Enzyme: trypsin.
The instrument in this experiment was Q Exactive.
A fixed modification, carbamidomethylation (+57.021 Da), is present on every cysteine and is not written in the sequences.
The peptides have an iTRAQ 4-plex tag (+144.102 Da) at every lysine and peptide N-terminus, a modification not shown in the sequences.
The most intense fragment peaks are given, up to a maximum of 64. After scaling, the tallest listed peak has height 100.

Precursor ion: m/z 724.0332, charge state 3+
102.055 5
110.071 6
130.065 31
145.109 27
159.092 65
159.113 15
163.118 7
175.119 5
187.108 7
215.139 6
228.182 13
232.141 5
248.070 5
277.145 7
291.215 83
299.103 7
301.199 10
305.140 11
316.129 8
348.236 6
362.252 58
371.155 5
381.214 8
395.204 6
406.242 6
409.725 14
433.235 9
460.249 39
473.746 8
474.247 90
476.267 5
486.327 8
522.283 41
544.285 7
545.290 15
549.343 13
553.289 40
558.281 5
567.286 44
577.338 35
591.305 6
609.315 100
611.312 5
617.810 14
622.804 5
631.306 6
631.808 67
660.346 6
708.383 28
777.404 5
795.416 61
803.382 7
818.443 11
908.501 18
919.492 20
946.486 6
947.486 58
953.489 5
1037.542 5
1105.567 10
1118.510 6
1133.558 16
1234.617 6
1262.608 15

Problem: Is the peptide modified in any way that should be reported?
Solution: None to report.

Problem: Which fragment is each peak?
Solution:
291.215 y1+ +K
362.252 y2+ +A
522.283 y3+ +C
609.315 y4+ +S
708.383 y5+ +V
795.416 y6+ +S
908.501 y7+ +I
1037.542 y8+ +E
305.140 b1+ +C
577.338 b2+ +K
381.214 b4++ +PS
818.443 b5+ +G
409.725 b5++
947.486 b6+ +E
474.247 b6++
1133.558 b7+ +W
567.286 b7++
1262.608 b8+ +E
631.808 b8++
591.305 y4-H2O+
777.404 y6-H2O+
558.281 b7-H2O++
622.804 b8-H2O++
277.145 a1+
549.343 a2+
919.492 a6+
1105.567 a7+
1234.617 a8+
159.113 internal-SV-CO
187.108 internal-SV
248.070 internal-SC
316.129 internal-EW
371.155 internal-PSGE
102.055 imm(E)
159.092 imm(W)
145.109 cleaved tag

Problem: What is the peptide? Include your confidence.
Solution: CKPSGEWEISVSCAK
Confidence: very strong
Other possibilities: nothing close